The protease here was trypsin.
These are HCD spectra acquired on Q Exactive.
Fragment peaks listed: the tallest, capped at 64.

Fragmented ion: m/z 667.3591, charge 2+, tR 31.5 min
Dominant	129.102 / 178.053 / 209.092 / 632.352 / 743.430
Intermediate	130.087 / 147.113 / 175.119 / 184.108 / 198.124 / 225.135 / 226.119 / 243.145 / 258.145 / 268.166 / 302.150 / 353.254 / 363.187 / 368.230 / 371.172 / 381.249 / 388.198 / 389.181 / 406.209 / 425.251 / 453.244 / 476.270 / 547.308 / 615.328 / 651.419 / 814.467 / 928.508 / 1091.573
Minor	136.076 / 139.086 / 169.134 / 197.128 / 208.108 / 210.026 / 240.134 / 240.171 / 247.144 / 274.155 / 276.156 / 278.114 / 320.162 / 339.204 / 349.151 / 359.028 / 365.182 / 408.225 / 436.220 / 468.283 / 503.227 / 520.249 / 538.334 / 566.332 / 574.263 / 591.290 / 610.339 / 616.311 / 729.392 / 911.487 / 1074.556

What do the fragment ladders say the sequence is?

The 2+ precursor ion, m/z 667.3591, has neutral mass 1332.704 Da.

The y ladder begins at 19.018 (water plus a proton) and is read from the C-terminus:
y1 147.113: +128.095 = K
y2 276.156: +129.043 = E
y3 363.187: +87.031 = S
y4 476.270: +113.083 = L/I
y5 547.308: +71.038 = A
y7 743.430: +196.122 = a gap (could be P + V, in either order)
y8 814.467: +71.037 = A
y9 928.508: +114.041 = N
y10 1091.573: +163.065 = Y
From the last y ion to the whole peptide (MH+): 242.14 = a gap (could be E + L/I, or K + N, in either order)

We read the b series from the N-terminus, starting from a proton (1.007):
b2 243.145: +242.138 = a gap (could be E + L/I, or K + N, in either order)
b3 406.209: +163.064 = Y
b4 520.249: +114.040 = N
b5 591.290: +71.041 = A

Combined: [242.138]YNA[196.122]ALSEK. These steps give only the mass of each gap. L is written for L/I.

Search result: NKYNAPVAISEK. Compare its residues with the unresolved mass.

242.138: NK, 242.138 by calculation
196.122: PV, 196.121 by calculation
Whole peptide: calculated 1332.704 Da, measured 1332.704.

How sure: 0.99
Assignments: 129.102 y_1-18, 130.087 y_1-17, 136.076 imm(Y), 147.113 y_1, 169.134 PV-28 internal, 197.128 PV internal, 225.135 b_2-18, 226.119 b_2-17, 243.145 b_2, 258.145 y_2-18, 268.166 APV internal, 276.156 y_2, 278.114 YN internal, 339.204 APVA internal, 349.151 YNA internal, 363.187 y_3, 381.249 PVAI internal, 388.198 b_3-18, 389.181 b_3-17, 406.209 b_3, 468.283 PVAIS internal, 476.270 y_4, 503.227 b_4-17, 520.249 b_4, 547.308 y_5, 574.263 b_5-17, 591.290 b_5, 610.339 y_11^2+, 743.430 y_7, 814.467 y_8, 911.487 y_9-17, 928.508 y_9, 1074.556 y_10-17, 1091.573 y_10